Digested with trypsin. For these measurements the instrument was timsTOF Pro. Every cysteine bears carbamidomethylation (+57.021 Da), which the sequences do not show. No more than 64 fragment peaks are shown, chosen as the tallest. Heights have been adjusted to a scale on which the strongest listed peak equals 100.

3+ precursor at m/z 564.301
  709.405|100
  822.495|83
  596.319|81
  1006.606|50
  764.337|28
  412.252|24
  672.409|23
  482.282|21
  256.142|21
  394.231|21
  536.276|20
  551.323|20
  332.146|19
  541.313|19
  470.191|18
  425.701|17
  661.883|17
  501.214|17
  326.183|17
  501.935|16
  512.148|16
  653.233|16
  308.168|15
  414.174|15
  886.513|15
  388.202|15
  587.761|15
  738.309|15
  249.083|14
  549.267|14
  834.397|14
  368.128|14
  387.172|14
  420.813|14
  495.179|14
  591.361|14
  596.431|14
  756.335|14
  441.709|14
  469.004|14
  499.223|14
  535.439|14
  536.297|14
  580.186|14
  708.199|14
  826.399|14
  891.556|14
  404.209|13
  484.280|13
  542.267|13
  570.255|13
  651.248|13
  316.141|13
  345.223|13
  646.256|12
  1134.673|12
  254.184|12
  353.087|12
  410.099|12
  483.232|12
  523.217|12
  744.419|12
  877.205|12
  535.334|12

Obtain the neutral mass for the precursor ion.
It is 1689.881 Da, since (m/z − 1.00728) × 3 gives that value.

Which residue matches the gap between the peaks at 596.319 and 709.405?
The interval measures 113.086 and matches leucine or isoleucine (L/I), residue mass 113.084.

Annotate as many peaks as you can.
345.223 is y3 | 482.282 is y4 | 596.319 is y5 | 709.405 is y6 | 822.495 is y7 | 1006.606 is y9 | 1134.673 is y10 | 756.335 is b7 | 744.419 is y13-NH3^2 | 738.309 is b7-H2O | 308.168 is int(HLG) | 483.232 is int(PWQA)

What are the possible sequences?
GESPWQALILNHLGR (firm, 99%)

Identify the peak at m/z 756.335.
The peak at m/z 756.335 is b7: the first 7 residues (GESPWQA), charge 1+.

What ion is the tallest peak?
The identity of the m/z 709.405 peak is y6: the last 6 residues (LNHLGR), charge 1+.